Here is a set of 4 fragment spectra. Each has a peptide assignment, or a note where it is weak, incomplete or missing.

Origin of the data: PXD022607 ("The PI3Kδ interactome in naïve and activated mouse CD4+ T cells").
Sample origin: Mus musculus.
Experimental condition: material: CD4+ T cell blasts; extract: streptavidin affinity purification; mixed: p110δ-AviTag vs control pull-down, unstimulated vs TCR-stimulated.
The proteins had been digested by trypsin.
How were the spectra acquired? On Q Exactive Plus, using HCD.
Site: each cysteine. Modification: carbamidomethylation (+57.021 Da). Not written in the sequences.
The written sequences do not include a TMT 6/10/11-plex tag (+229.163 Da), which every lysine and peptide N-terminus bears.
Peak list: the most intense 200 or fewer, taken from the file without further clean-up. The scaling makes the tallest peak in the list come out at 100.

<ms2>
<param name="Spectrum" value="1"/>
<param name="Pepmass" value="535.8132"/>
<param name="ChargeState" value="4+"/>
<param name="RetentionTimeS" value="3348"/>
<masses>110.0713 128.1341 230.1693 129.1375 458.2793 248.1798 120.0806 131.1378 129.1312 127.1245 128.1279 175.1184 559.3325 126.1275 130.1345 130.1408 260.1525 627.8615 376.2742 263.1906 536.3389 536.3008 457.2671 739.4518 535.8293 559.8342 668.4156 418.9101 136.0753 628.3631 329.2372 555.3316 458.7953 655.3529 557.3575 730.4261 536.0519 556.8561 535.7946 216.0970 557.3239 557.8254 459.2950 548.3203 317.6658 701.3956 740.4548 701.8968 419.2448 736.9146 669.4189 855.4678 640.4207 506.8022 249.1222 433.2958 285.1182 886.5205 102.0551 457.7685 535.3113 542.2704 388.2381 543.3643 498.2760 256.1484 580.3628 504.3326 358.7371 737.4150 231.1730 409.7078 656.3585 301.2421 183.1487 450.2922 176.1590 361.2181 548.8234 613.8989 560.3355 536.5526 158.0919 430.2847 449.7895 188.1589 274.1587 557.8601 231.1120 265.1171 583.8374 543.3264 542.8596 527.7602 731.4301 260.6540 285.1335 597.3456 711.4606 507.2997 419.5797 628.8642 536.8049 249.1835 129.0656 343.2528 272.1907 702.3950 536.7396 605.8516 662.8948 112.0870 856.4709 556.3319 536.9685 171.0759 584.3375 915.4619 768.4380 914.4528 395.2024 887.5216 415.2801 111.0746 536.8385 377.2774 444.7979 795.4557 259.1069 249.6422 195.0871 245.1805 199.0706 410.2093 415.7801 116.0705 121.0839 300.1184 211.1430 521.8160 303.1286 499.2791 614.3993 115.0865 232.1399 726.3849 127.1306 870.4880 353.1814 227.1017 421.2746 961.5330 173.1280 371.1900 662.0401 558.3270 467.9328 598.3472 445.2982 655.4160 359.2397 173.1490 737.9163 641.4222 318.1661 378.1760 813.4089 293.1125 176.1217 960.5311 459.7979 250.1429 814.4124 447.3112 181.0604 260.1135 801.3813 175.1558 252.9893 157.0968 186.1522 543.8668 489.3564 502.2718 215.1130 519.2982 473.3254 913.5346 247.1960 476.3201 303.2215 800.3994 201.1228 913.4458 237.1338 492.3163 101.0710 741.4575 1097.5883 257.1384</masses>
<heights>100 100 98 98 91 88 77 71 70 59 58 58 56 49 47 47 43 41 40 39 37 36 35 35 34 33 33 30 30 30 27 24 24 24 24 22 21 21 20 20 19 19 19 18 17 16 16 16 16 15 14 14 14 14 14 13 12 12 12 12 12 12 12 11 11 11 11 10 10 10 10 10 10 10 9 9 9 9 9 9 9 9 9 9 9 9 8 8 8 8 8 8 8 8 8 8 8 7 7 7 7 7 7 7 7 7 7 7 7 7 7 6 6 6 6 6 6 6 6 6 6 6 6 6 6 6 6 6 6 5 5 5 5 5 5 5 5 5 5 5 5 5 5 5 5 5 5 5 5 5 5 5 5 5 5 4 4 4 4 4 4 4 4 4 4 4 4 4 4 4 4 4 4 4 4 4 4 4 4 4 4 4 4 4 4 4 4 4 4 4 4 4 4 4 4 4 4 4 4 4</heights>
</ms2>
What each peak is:
- y(1) +R, 175.12
- y(3) +SV, 361.22
- y(4) +H, 498.28
- y(4)++, 249.64
- y(5) +V, 597.35
- y(6) +E, 726.38
- b(2)++ +KE, 358.74
- b(3)++ +L, 415.28
- b(4)++ +S, 458.80
- b(6)++ +PV, 556.86
- y(1)-NH3, 158.09
- b(4)-H2O++, 449.79
- imm. E, 102.06
- imm. H, 110.07
- imm. R-NH3, 112.09
- tag ion, 230.17
- reporter, 126.13
- reporter, 127.12
- reporter, 127.13
- reporter, 128.13
- reporter, 128.13
- reporter, 129.13
- reporter, 129.14
- reporter, 130.13
- reporter, 130.14
- reporter, 131.14
- imm. H isotope, 111.07
- y(1) isotope, 176.12
- tag ion isotope, 231.17
- y(4)++ isotope, 250.14
- b(2)++ isotope, 359.24
- b(3)++ isotope, 415.78
- b(4)-H2O++ isotope, 450.29
- b(4)++ isotope, 459.30
- b(4)++ 2nd isotope, 459.80
- y(4) isotope, 499.28
- b(6)++ isotope, 557.36
- b(6)++ 2nd isotope, 557.86
- y(5) isotope, 598.35
Candidate: KELSPVLTSEVHSVR selected as M+1 (prob. 90%)
Formula: C89[13C]8H165N23[15N]2O28; Calculated monoisotopic mass: 2138.2465 Da; Matched intensity: 36%; Order not fixed by the main ion series: K1-E2, P5-V6, L7-S9, S13-V14

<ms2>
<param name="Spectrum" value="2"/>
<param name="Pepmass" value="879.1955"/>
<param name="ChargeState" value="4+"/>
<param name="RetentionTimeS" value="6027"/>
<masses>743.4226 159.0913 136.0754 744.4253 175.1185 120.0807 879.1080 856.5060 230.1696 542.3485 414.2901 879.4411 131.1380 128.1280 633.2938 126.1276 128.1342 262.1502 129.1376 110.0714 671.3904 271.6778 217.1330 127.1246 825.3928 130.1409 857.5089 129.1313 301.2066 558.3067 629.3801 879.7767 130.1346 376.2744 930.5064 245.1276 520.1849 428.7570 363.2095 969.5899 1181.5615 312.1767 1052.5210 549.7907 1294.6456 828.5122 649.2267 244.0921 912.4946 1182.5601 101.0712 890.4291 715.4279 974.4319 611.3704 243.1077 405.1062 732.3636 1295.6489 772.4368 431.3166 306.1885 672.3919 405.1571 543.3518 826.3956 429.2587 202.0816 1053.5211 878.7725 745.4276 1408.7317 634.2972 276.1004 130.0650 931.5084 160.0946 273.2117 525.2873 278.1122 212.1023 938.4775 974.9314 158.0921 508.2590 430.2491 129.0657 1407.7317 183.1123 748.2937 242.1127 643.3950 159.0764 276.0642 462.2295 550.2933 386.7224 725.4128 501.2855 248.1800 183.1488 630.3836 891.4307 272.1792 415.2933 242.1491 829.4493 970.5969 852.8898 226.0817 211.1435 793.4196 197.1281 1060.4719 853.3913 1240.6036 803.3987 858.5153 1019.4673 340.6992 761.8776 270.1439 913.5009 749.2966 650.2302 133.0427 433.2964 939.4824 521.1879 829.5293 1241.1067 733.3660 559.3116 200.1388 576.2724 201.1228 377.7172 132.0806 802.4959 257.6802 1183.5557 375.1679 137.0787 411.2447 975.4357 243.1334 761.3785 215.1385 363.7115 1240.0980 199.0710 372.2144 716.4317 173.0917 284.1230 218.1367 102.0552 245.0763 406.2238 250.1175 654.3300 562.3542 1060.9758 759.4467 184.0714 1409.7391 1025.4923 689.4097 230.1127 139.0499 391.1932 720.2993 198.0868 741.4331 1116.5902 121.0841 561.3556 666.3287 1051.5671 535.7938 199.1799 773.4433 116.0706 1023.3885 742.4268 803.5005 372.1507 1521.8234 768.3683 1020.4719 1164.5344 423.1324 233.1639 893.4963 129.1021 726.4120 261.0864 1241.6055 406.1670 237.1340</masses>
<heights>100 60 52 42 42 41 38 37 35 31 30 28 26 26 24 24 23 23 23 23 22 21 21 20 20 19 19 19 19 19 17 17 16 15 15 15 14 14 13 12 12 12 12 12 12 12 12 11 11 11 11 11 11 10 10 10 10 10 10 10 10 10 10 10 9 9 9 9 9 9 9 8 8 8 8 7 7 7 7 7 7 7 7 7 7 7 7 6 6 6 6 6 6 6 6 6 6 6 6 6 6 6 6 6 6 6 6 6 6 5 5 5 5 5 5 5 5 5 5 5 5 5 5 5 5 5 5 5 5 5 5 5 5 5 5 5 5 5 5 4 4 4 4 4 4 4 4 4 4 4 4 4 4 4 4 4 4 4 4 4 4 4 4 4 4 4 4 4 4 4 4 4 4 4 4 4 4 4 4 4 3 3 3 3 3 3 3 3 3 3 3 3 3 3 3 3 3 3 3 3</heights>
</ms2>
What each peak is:
- y(1) +R, 175.12
- y(2) +H, 312.18
- y(3) +V, 411.24
- y(4) +N, 525.29
- y(5) +E, 654.33
- y(6) +N, 768.37
- y(7) +G, 825.39
- y(8) +L, 938.48
- y(9) +N, 1052.52
- y(10) +E, 1181.56
- y(11) +L, 1294.65
- y(12) +L, 1407.73
- b(1) +A, 301.21
- b(2) +L, 414.29
- b(3) +Q, 542.35
- b(4) +S, 629.38
- b(5) +N, 743.42
- b(6) +I, 856.51
- b(7) +L, 969.59
- y(1)-NH3, 158.09
- y(4)-NH3, 508.26
- y(10)-NH3, 1164.53
- b(4)-H2O, 611.37
- b(5)-H2O, 725.41
- a(1), 273.21
- a(5), 715.43
- a(6), 828.51
- internal-VM[Oxidation]Q, 375.17
- internal-CDE, 405.11
- internal-PFC, 405.16
- internal-FCD, 423.13
- internal-PFCD, 520.18
- internal-PFCDE, 649.23
- internal-PFCDEV, 748.29
- imm. Q, 101.07
- imm. E, 102.06
- imm. H, 110.07
- imm. F, 120.08
- imm. C(cam), 133.04
- tag ion, 230.17
- reporter, 126.13
- reporter, 127.12
- reporter, 128.13
- reporter, 128.13
- reporter, 129.13
- reporter, 129.14
- reporter, 130.13
- reporter, 130.14
- reporter, 131.14
- imm. F isotope, 121.08
- b(2) isotope, 415.29
- internal-PFCD isotope, 521.19
- b(3) isotope, 543.35
- b(4) isotope, 630.38
- internal-PFCDE isotope, 650.23
- a(5) isotope, 716.43
- b(5)-H2O isotope, 726.41
- b(5) isotope, 744.43
- b(5) 2nd isotope, 745.43
- internal-PFCDEV isotope, 749.30
- y(7) isotope, 826.40
- b(6) isotope, 857.51
- b(6) 2nd isotope, 858.52
- y(8) isotope, 939.48
- b(7) isotope, 970.60
- y(9) isotope, 1053.52
- y(10) isotope, 1182.56
- y(10) 2nd isotope, 1183.56
- y(11) isotope, 1295.65
- y(12) isotope, 1408.73
- y(12) 2nd isotope, 1409.74
Candidate: ALQSNILPFCDEVM[Oxidation]QLLLENLGNENVHR selected as M+2 (prob. 55%); ALQSNILPFCDEVM[Oxidation]Q[Deamidated]LLLENLGNENVHR selected as M+1 (prob. 40%)

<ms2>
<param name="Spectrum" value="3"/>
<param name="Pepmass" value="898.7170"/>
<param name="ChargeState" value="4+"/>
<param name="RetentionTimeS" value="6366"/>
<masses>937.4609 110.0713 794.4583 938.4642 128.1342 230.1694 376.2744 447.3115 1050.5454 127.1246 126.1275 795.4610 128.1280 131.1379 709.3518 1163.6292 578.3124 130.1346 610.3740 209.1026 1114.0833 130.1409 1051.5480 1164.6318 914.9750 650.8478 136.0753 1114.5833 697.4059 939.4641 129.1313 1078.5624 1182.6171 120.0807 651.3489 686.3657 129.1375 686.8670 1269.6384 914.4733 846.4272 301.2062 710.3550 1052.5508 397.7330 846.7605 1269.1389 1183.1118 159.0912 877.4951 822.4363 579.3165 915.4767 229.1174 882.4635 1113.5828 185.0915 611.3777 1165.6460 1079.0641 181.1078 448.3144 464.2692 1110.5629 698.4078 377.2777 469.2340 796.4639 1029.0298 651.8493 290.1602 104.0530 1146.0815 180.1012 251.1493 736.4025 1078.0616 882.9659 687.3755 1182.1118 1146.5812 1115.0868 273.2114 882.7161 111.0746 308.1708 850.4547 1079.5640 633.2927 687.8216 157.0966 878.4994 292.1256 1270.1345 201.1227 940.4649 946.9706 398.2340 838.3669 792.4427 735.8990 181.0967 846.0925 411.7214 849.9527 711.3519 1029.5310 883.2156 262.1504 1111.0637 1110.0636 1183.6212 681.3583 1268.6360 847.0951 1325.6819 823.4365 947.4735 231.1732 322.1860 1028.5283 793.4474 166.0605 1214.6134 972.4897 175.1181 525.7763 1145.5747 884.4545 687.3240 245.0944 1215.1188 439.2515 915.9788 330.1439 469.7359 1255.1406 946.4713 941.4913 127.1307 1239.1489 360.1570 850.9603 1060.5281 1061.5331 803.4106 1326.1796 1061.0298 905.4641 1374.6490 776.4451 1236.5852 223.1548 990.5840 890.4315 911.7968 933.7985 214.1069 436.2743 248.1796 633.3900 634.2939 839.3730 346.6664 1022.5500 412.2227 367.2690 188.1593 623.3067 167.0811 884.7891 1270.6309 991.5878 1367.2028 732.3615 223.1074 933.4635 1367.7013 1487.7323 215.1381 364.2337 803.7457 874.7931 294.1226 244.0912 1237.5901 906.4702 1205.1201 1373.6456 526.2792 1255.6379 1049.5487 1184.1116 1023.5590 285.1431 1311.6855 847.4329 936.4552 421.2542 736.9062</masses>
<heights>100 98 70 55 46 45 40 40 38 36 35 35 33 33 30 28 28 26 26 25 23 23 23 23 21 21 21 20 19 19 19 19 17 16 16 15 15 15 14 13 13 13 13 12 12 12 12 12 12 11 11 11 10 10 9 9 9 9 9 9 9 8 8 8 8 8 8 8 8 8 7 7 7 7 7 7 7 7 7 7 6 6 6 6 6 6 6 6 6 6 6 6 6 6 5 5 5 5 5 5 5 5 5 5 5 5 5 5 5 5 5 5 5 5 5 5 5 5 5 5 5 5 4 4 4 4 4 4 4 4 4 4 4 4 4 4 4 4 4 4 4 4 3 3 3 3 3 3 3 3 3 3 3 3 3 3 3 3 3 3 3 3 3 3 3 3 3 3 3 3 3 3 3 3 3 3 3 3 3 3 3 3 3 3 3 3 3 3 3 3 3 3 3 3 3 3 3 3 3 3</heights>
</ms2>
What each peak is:
- y(1) +K, 376.27
- y(2) +A, 447.31
- y(3) +Y, 610.37
- y(4) +S, 697.41
- y(5) +P, 794.46
- y(5)++, 397.73
- y(6) +M[Oxidation], 941.49
- y(13)++, 946.47
- y(15)++ +ID, 1060.53
- y(16)++ +V, 1110.06
- y(17)++ +A, 1145.57
- b(1) +A, 301.21
- b(2) +Y, 464.27
- b(3) +N, 578.31
- b(4) +M, 709.35
- b(5) +L, 822.44
- b(6) +D, 937.46
- b(7) +I, 1050.55
- b(8) +I, 1163.63
- b(9)++ +H, 650.85
- b(10)++ +A, 686.37
- b(11)++ +V, 735.90
- b(12)++ +I, 792.44
- b(13)++ +D, 849.95
- b(14)++ +E, 914.47
- b(19)++, 1268.64
- b(19)+++, 846.09
- y(5)-H2O, 776.45
- y(6)-CH4SO, 877.50
- y(7)-CH4SO, 990.58
- y(15)-CH4SO++, 1028.53
- y(16)-CH4SO++, 1078.06
- y(17)-CH4SO++, 1113.58
- b(14)-H2O++, 905.46
- a(1), 273.21
- a(2), 436.27
- a(4), 681.36
- a(7), 1022.55
- internal-PS-CO, 157.10
- internal-PS-H2O, 167.08
- internal-HA-CO, 181.11
- internal-PS, 185.09
- internal-LD-CO, 201.12
- internal-HA, 209.10
- internal-IH-CO, 223.15
- internal-LD, 229.12
- internal-M[Oxidation]P, 245.09
- internal-IH, 251.15
- internal-HAV, 308.17
- internal-IHA, 322.19
- internal-MLD, 360.16
- internal-IIH, 364.23
- internal-IHAV, 421.25
- imm. M, 104.05
- imm. H, 110.07
- imm. F, 120.08
- imm. Y, 136.08
- tag ion, 230.17
- reporter, 126.13
- reporter, 127.12
- reporter, 127.13
- reporter, 128.13
- reporter, 128.13
- reporter, 129.13
- reporter, 129.14
- reporter, 130.13
- reporter, 130.14
- reporter, 131.14
- imm. H isotope, 111.07
- tag ion isotope, 231.17
- y(1) isotope, 377.28
- y(5)++ isotope, 398.23
- y(2) isotope, 448.31
- b(3) isotope, 579.32
- y(3) isotope, 611.38
- b(9)++ isotope, 651.35
- b(9)++ 2nd isotope, 651.85
- b(10)++ isotope, 686.87
- y(4) isotope, 698.41
- b(4) isotope, 710.36
- b(4) 2nd isotope, 711.35
- b(11)++ isotope, 736.40
- b(11)++ 2nd isotope, 736.91
- y(5) isotope, 795.46
- y(5) 2nd isotope, 796.46
- b(5) isotope, 823.44
- b(19)+++ isotope, 846.43
- b(19)+++ 2nd isotope, 846.76
- b(19)+++ 3rd isotope, 847.10
- b(13)++ isotope, 850.45
- b(13)++ 2nd isotope, 850.96
- y(6)-CH4SO isotope, 878.50
- b(14)++ isotope, 914.98
- b(14)++ 2nd isotope, 915.48
- b(14)++ 3rd isotope, 915.98
- b(6) isotope, 938.46
- b(6) 2nd isotope, 939.46
- b(6) 3rd isotope, 940.46
- y(13)++ isotope, 946.97
- y(13)++ 2nd isotope, 947.47
- y(7)-CH4SO isotope, 991.59
- a(7) isotope, 1023.56
- y(15)-CH4SO++ isotope, 1029.03
- y(15)-CH4SO++ 2nd isotope, 1029.53
- b(7) isotope, 1051.55
- b(7) 2nd isotope, 1052.55
- y(15)++ isotope, 1061.03
- y(15)++ 2nd isotope, 1061.53
- y(16)-CH4SO++ isotope, 1078.56
- y(16)-CH4SO++ 2nd isotope, 1079.06
- y(16)-CH4SO++ 3rd isotope, 1079.56
- y(16)++ isotope, 1110.56
- y(16)++ 2nd isotope, 1111.06
- y(17)-CH4SO++ isotope, 1114.08
- y(17)-CH4SO++ 2nd isotope, 1114.58
- y(17)-CH4SO++ 3rd isotope, 1115.09
- y(17)++ isotope, 1146.08
- y(17)++ 2nd isotope, 1146.58
- b(8) isotope, 1164.63
- b(19)++ isotope, 1269.14
- b(19)++ 2nd isotope, 1269.64
- b(19)++ 3rd isotope, 1270.13
Candidate: AYNMLDIIHAVIDEREFFEIM[Oxidation]PSYAK selected as M+2 (prob. 99%)
Formula: C159[13C]8H255N35[15N]2O46S2; Calculated monoisotopic mass: 3588.8402 Da; Matched intensity: 84%; Order not fixed by the main ion series: R15-E19

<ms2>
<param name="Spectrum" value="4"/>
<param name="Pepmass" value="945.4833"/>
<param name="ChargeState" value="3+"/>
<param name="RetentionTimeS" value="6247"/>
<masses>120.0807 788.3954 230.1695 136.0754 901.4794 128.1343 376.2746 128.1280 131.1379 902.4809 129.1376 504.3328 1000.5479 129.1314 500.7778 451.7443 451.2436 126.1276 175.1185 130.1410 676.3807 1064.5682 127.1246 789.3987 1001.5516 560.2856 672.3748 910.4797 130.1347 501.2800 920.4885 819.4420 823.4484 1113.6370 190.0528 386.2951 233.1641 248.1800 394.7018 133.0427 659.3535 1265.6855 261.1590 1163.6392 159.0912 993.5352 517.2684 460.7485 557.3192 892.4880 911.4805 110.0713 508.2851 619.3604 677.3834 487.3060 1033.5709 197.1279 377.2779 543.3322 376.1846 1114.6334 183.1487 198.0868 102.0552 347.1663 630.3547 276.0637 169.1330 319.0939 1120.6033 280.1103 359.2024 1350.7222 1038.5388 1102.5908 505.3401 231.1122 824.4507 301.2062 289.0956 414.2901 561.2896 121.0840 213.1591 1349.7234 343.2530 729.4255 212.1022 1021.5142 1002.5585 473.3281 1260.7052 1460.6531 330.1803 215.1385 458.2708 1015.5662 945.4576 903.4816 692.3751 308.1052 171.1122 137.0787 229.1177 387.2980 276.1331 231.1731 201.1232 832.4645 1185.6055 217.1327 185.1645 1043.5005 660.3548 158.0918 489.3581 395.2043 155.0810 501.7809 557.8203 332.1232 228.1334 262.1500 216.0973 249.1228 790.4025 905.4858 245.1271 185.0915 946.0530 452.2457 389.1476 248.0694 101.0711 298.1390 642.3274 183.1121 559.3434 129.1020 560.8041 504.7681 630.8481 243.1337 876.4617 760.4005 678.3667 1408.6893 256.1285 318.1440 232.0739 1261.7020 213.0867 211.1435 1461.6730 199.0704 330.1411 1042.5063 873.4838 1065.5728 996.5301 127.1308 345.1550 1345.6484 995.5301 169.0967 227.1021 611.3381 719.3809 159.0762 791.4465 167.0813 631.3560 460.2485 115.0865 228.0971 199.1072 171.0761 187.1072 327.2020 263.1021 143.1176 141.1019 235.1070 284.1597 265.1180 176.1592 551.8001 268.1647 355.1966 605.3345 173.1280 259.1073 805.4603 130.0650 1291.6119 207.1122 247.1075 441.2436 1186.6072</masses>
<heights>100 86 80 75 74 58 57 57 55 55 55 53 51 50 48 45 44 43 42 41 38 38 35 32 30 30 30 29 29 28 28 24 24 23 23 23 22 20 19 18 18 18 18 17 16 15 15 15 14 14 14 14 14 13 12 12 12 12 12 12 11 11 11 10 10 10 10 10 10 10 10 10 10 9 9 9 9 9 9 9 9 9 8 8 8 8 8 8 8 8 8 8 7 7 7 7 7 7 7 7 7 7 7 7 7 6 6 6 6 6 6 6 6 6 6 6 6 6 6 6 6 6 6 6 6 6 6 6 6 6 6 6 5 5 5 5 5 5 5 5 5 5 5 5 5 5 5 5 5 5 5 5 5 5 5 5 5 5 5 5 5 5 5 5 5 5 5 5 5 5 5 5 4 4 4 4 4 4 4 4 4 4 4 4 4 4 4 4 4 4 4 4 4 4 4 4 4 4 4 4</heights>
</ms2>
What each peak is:
- y(1) +K, 376.27
- y(2) +Q, 504.33
- y(3) +D, 619.36
- y(4) +G, 676.38
- y(5) +F, 823.45
- y(6) +S, 910.48
- y(7) +Q, 1038.54
- y(8) +F, 1185.61
- y(9) +C, 1345.65
- y(10) +D, 1460.65
- b(4), 560.29
- b(5) +V, 659.35
- b(6) +E, 788.40
- b(7) +L, 901.48
- b(8) +V, 1000.55
- b(9) +I, 1113.64
- b(10) +F, 1260.71
- y(2)-NH3, 487.31
- y(4)-NH3++, 330.18
- y(7)-NH3, 1021.51
- a(5), 631.36
- a(6), 760.40
- a(7), 873.48
- internal-FLD, 376.18
- internal-LDC, 389.15
- imm. Q, 101.07
- imm. E, 102.06
- imm. F, 120.08
- imm. C(cam), 133.04
- tag ion, 230.17
- reporter, 126.13
- reporter, 127.12
- reporter, 127.13
- reporter, 128.13
- reporter, 128.13
- reporter, 129.13
- reporter, 129.14
- reporter, 130.13
- reporter, 130.14
- reporter, 131.14
- imm. F isotope, 121.08
- tag ion isotope, 231.17
- y(1) isotope, 377.28
- y(2) isotope, 505.34
- b(4) isotope, 561.29
- b(5) isotope, 660.35
- y(4) isotope, 677.38
- b(6) isotope, 789.40
- b(6) 2nd isotope, 790.40
- y(5) isotope, 824.45
- b(7) isotope, 902.48
- b(7) 2nd isotope, 903.48
- y(6) isotope, 911.48
- b(8) isotope, 1001.55
- b(8) 2nd isotope, 1002.56
- b(9) isotope, 1114.63
- y(8) isotope, 1186.61
- b(10) isotope, 1261.70
Candidate: GGTDVELVIFLDCFQSFGDQK selected as M+1 (prob. 99%)
Formula: C122[13C]8H199N27[15N]2O39S; Calculated monoisotopic mass: 2832.4410 Da; Matched intensity: 51%; Order not fixed by the main ion series: G1-D4